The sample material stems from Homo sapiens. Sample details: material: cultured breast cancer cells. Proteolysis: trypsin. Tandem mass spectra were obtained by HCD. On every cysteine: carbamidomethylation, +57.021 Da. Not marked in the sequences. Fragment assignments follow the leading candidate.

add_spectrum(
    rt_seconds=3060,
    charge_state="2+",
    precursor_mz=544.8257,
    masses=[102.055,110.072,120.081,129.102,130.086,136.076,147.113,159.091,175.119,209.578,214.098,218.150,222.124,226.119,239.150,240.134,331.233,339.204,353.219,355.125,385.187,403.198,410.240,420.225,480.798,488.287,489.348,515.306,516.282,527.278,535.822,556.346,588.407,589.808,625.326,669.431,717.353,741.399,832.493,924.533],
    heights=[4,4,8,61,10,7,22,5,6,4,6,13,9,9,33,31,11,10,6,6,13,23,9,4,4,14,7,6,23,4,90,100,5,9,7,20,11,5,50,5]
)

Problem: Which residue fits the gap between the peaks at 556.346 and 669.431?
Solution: They sit 113.085 apart, and that matches leucine or isoleucine (L/I) (residue mass 113.084).

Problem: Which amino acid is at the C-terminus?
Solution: K, that is, lysine.

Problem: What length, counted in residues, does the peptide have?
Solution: 9 residues long.

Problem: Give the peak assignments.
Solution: y1 = 147.11, y2 = 218.15, y3 = 331.23, y5 = 556.35, y6 = 669.43, y7 = 832.49, y8(2+) = 480.80, b3 = 420.23, y1-18 = 129.10, y1-17 = 130.09, b2-18 = 239.15, b2-17 = 240.13, b3-17 = 403.20, b4-17 = 516.28, b6-17 = 741.40, b8-18 = 924.53, precursor-18(2+) = 535.82, int. PQ = 226.12, int. LPQ = 339.20, int. PQLA = 410.24, imm(Y) = 136.08

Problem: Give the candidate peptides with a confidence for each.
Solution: QKYLPQLAK
Certainty: 99%
Close rivals: none

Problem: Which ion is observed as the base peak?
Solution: The annotation at m/z 556.346 is y5, which stands for the last 5 residues (PQLAK), charge 1+.

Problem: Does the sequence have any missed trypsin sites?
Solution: 1, after K2.

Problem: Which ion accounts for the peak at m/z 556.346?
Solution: m/z 556.346 = y5; the last 5 residues (PQLAK), charge 1+.

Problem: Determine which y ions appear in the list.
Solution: y1, y2, y3, y5, y6, y7 and y8.